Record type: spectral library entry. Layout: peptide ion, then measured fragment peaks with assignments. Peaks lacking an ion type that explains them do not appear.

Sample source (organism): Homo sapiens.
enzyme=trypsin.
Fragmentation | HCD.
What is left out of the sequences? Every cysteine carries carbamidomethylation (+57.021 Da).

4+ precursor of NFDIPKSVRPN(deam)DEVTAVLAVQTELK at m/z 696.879
peak 102.055 21 imm E
peak 120.081 100 imm F
peak 129.102 35 y1-H2O
peak 130.086 13 y1-NH3
peak 143.118 40 int. AV-CO
peak 147.113 24 y1
peak 157.133 17 int. LA-CO
peak 171.112 20 int. AV
peak 173.129 13 int. VT-CO
peak 185.128 23 int. LA
peak 187.107 15 int. SV
peak 201.123 37 int. VT
peak 213.088 15 int. PN(deam)
peak 228.136 13 int. VQ
peak 229.117 17 int. DI
peak 234.123 24 a2
peak 260.196 18 y2
peak 262.118 60 b2
peak 377.145 59 b3
peak 490.288 18 y4
peak 601.323 14 y5-NH3
peak 618.346 17 y5
peak 717.417 35 y6
peak 757.368 16 b13++
peak 788.453 49 y7
peak 848.426 23 b15-H2O++
peak 857.430 13 b15++
peak 892.951 25 b16++
peak 901.541 20 y8
peak 942.481 14 b17++
Assignment confidence: 0.99

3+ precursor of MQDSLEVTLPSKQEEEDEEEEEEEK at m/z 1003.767
peak 244.093 25 int. QD
peak 258.144 10 y2-H2O
peak 260.107 48 b2
peak 313.187 14 int. PSK
peak 331.126 11 int. QDS
peak 375.133 24 b3
peak 462.165 23 b4
peak 534.243 12 y4
peak 704.290 12 b6
peak 792.327 12 y6
peak 803.359 10 b7
peak 996.908 100 y16++
peak 1050.410 33 y8
peak 1053.440 33 y17++
peak 1095.460 10 y18-NH3++
peak 1103.977 44 y18++
peak 1153.505 35 y19++
peak 1165.434 31 y9
peak 1209.021 11 y20-H2O++
peak 1218.026 35 y20++
peak 1274.580 12 y21++
peak 1294.467 23 y10
peak 1318.084 34 y22++
peak 1375.602 44 y23++
peak 1376.095 96 y23++ M+1
peak 1423.526 26 y11
peak 1552.571 14 y12
peak 1553.569 21 y12 M+1
peak 1663.613 11 y13-NH3
peak 1992.805 33 y16
peak 1993.799 61 y16 M+1
Assignment confidence: 0.99